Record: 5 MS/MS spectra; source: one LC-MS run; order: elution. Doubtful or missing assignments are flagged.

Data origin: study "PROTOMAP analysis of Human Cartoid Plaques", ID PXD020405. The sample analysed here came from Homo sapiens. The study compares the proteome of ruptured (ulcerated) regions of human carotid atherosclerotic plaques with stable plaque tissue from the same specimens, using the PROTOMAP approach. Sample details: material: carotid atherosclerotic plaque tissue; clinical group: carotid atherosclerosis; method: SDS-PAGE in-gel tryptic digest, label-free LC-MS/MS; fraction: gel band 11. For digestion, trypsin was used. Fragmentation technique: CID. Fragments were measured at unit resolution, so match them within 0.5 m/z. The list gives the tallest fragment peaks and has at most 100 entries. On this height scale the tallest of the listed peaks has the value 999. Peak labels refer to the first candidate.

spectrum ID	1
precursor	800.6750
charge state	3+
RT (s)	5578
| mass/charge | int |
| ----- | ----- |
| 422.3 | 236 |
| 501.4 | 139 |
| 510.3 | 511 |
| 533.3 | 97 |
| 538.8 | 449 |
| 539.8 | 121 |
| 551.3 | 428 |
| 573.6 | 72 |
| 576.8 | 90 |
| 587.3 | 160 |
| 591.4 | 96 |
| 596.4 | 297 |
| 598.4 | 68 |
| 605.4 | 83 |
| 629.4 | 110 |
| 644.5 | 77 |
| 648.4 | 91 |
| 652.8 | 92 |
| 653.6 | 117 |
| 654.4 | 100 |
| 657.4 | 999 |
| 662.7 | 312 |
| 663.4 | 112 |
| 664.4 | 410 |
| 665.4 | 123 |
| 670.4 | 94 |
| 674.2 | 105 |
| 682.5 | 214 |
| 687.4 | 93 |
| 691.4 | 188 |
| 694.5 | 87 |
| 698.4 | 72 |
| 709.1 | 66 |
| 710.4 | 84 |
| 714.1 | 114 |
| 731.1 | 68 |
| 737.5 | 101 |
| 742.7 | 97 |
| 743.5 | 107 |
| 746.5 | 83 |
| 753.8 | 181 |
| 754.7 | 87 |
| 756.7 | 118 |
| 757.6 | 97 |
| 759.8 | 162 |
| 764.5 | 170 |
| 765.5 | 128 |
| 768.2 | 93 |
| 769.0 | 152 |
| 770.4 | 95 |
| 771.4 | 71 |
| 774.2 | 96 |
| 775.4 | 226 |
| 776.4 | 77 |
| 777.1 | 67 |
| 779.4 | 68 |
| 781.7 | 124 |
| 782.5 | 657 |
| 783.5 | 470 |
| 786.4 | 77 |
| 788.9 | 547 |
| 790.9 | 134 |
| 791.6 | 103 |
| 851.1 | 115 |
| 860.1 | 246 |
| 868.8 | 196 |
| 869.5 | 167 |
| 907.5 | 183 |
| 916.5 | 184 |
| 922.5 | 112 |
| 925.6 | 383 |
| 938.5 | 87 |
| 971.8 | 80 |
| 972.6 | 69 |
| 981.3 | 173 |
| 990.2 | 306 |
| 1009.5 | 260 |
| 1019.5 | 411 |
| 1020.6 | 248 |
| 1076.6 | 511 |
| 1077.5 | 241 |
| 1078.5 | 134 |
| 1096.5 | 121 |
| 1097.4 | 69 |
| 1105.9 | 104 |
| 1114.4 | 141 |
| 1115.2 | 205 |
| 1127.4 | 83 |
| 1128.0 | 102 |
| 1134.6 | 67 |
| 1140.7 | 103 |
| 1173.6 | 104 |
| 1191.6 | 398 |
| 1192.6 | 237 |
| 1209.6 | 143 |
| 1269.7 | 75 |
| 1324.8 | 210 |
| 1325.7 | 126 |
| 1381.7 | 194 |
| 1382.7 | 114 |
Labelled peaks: y3 422.3 | y8^2+ 510.3 | y4-H2O 533.3 | y9^2+ 538.8 | y4 551.3 | y10^2+ or b11-H2O^2+ 596.4 | b11^2+ 605.4 | y11^2+ 652.8 | b12^2+ 662.7 | y5 664.4 | y5 isotope 665.4 | b13-H2O^2+ 682.5 | b13^2+ 691.4 | y6-H2O 775.4 | y20^3+ 777.1 | b16-H2O^2+ 860.1 | y7 922.5 | b17^2+ 925.6 | b18^2+ 990.2 | b9 1009.5 | y8 1019.5 | y8 isotope 1020.6 | y9 1076.6 | y9 isotope 1077.5 | b10 1096.5 | b10 isotope 1097.4 | y10 1191.6 | y10 isotope 1192.6 | b11 1209.6 | b13 1381.7 | b13 isotope 1382.7
Leading candidate: ATFGC[Carbamidomethyl]HDGYSLDGPEEIEC[Propionamide]TK
Confidence in the match: 0.75
Next best: other (0.25)

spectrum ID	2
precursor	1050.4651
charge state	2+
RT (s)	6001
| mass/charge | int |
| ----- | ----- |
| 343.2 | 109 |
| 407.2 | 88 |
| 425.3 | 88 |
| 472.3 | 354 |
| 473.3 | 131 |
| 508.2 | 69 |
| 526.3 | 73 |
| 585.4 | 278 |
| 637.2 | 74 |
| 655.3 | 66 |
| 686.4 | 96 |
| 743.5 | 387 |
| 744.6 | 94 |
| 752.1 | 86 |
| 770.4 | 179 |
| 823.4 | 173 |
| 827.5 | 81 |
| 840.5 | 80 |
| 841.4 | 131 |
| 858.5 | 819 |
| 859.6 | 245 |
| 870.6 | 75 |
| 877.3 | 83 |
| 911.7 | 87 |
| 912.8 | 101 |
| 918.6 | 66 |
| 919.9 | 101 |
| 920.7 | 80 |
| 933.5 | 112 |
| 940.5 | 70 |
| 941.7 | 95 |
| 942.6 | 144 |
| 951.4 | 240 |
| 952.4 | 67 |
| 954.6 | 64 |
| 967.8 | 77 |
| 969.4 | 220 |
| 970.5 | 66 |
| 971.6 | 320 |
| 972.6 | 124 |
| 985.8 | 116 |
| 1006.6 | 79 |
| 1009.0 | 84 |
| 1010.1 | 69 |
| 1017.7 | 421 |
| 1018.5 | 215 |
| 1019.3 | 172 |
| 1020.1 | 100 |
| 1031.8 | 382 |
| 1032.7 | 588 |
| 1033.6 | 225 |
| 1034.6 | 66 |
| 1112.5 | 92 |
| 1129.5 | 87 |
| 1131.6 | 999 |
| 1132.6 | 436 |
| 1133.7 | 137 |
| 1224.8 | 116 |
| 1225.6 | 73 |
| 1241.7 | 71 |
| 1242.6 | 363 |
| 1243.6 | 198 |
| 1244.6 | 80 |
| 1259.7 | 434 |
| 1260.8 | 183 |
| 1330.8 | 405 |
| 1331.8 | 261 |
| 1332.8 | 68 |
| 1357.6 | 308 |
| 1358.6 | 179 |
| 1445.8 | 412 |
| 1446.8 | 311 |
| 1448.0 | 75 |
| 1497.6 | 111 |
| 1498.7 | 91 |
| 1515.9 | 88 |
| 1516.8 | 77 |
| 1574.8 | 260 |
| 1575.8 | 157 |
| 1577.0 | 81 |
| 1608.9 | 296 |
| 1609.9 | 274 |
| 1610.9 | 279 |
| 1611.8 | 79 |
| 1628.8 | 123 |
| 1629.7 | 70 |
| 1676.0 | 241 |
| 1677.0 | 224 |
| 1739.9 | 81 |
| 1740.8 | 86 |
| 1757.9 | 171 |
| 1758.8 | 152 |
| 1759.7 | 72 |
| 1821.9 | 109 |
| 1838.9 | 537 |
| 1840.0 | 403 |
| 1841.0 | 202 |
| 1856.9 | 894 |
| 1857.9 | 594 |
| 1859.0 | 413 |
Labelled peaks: y3 343.2 | b3-H2O 407.2 | b3 425.3 | y4 472.3 | y4 isotope 473.3 | b4-H2O 508.2 | b4 526.3 | y5 585.4 | b5-H2O 637.2 | b5 655.3 | y6 686.4 | y7 743.5 | y7 isotope 744.6 | b6 770.4 | b7-H2O 823.4 | y8-H2O 840.5 | b7 841.4 | y8 858.5 | y8 isotope 859.6 | b8-H2O 951.4 | y9-NH3 954.6 | b8 969.4 | b8 isotope 970.5 | y9 971.6 | y9 isotope 972.6 | b9-NH3 1112.5 | b9 1129.5 | y10 1131.6 | y10 isotope 1132.6 | y11-H2O 1241.7 | b10 or y11-NH3 1242.6 | y11 1259.7 | y11 isotope 1260.8 | y12 1330.8 | y12 isotope 1331.8 | b11 1357.6 | b11 isotope 1358.6 | y13 1445.8 | y13 isotope 1446.8 | b13-H2O 1497.6 | b13-H2O isotope 1498.7 | y14 1574.8 | y14 isotope 1575.8 | b14 1628.8 | b14 isotope 1629.7 | y15 1676.0 | y15 isotope 1677.0 | b15 1757.9 | b15 isotope 1758.8 | y16-NH3 1821.9 | y16 1838.9 | y16 isotope 1840.0 | b16 1856.9 | b16 isotope 1857.9
Leading candidate: C[Propionamide]SYTEDAQC[Carbamidomethyl]IDGTIEVPK
Confidence in the match: 0.70
Next best: other (0.30)

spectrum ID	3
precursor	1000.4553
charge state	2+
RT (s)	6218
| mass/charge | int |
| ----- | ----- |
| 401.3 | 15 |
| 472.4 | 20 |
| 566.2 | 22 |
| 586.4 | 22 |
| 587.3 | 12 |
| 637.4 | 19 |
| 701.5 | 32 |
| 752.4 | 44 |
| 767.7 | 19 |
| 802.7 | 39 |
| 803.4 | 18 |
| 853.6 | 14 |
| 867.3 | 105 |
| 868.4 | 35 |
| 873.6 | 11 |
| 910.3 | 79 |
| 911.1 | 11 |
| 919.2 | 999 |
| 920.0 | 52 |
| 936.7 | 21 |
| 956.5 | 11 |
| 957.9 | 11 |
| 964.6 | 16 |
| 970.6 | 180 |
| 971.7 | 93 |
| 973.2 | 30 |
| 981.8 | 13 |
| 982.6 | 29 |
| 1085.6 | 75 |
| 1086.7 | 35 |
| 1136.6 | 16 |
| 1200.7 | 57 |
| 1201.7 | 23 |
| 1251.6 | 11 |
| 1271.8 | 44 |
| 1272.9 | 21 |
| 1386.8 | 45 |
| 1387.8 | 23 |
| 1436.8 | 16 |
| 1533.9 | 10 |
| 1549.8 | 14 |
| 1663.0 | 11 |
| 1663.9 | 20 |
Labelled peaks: b5 566.2 | b7 752.4 | b8 867.3 | b8 isotope 868.4
Leading candidate: MTAFDADDPATDNALLRY
Confidence in the match: 0.90
Mods: none
Calculated monoisotopic mass: 1998.8993 Da
Intensity explained: 9%
Bond coverage: 3 of 17
Peptide ends: one end was not made by the enzyme

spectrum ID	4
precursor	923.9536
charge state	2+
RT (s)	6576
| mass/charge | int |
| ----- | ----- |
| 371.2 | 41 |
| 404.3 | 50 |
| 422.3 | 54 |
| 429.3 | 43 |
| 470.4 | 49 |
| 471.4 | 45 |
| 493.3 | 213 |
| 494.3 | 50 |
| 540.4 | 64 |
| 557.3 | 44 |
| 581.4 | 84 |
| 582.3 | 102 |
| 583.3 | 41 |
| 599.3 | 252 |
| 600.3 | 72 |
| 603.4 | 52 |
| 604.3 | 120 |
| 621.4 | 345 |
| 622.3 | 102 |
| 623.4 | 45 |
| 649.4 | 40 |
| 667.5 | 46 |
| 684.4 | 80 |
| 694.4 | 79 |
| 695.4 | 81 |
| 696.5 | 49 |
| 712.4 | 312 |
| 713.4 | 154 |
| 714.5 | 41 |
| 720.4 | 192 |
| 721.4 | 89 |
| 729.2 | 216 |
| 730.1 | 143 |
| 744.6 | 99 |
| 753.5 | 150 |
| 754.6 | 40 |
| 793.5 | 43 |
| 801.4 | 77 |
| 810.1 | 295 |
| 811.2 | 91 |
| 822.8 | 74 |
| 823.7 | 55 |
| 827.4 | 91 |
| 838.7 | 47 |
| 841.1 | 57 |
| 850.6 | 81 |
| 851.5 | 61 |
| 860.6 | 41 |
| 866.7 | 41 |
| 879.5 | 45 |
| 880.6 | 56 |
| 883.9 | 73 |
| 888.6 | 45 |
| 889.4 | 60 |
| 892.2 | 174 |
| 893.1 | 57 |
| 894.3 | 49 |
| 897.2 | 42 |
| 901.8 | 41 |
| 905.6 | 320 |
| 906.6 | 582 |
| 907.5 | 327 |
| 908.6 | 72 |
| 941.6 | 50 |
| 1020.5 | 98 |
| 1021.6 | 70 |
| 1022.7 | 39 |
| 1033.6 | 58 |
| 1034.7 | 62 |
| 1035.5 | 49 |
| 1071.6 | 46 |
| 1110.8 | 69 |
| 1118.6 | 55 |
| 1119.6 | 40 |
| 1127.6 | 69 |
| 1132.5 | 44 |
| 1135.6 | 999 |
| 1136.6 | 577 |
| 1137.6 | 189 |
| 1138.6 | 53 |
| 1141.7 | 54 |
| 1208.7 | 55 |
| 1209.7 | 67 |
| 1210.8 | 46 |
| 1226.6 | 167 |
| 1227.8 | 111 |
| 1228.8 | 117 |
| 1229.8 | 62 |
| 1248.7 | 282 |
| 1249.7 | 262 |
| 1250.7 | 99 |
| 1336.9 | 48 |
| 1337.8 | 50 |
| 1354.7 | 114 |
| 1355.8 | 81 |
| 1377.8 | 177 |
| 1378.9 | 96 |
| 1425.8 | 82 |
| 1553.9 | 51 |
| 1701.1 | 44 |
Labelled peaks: y3-H2O 404.3 | y3 422.3 | b4 470.4 | y4 493.3 | y4 isotope 494.3 | b5-H2O 581.4 | b5-NH3 582.3 | b5-NH3 isotope 583.3 | b5 599.3 | b5 isotope 600.3 | y5-H2O 603.4 | y5-NH3 604.3 | y5 621.4 | y5 isotope 622.3 | a6 684.4 | b6-H2O 694.4 | b6-NH3 695.4 | b6 712.4 | b6 isotope 713.4 | y6 720.4 | y6 isotope 721.4 | y12-H2O^2+ 744.6 | y12^2+ 753.5 | y13^2+ 810.1 | b7 827.4 | y7-NH3 889.4 | y7 906.6 | y7 isotope 907.5 | b8 941.6 | y8 1020.5 | y8 isotope 1021.6 | y9-NH3 1118.6 | y9-NH3 isotope 1119.6 | b9 1127.6 | y9 1135.6 | y9 isotope 1136.6 | b10-H2O 1208.7 | b10 1226.6 | b10 isotope 1227.8 | y10 1248.7 | y10 isotope 1249.7 | b11 1354.7 | b11 isotope 1355.8 | y11 1377.8 | y11 isotope 1378.9 | b12 1425.8 | b13 1553.9
Leading candidate: LDLQEIN[Deamidated]NWVQAQM[Oxidation]K
Confidence in the match: 0.65
Next best: LDLQEINN[Deamidated]WVQAQM[Oxidation]K (0.30)

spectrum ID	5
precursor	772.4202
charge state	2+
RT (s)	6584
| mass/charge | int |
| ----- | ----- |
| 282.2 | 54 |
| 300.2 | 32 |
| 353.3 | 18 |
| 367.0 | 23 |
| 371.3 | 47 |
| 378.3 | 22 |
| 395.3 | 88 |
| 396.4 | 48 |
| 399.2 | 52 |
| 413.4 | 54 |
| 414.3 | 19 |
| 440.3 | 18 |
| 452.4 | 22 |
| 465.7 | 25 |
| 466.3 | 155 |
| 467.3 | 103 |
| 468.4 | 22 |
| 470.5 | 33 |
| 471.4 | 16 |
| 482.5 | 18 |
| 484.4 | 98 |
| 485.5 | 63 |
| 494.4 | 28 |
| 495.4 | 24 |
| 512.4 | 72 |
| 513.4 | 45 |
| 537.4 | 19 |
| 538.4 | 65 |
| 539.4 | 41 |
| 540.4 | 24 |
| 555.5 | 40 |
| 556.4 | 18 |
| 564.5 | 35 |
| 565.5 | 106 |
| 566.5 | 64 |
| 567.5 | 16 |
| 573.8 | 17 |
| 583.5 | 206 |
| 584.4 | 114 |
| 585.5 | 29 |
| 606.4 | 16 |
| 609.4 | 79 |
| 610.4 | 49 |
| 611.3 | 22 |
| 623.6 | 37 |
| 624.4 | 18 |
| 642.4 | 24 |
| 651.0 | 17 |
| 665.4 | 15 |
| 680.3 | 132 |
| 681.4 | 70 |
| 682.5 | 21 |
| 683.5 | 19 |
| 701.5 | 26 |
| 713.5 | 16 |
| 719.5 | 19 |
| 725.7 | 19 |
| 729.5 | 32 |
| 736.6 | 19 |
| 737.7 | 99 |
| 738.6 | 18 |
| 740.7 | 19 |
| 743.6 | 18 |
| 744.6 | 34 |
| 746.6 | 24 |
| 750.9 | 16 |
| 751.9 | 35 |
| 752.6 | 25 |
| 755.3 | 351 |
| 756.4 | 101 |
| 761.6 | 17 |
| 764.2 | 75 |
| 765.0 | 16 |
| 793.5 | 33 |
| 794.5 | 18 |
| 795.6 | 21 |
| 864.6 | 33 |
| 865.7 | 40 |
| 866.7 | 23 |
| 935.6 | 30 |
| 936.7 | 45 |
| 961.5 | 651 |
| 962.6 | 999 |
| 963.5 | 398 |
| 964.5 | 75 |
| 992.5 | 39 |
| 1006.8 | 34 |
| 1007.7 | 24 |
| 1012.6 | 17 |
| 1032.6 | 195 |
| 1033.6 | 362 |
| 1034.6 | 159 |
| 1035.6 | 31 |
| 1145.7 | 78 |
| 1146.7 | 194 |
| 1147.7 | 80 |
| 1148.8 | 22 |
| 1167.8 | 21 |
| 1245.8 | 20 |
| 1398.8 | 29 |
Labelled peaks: b3-H2O 282.2 | b3 300.2 | a4 371.3 | y3 378.3 | b4 399.2 | a5 484.4 | b5-H2O 494.4 | b5 512.4 | y4 538.4 | a6 555.5 | b6-H2O 565.5 | b6 583.5 | y5 609.4 | y6 680.3 | y6 isotope 681.4 | y7 793.5 | y7 isotope 794.5 | b10 935.6 | y9 961.5 | b11 1006.8 | b11 isotope 1007.7 | y10 1032.6 | y11 1145.7
Leading candidate: VSLVLAPALAAC[Carbamidomethyl]GC[Propionamide]K
Confidence in the match: 0.70
Next best: other (0.30)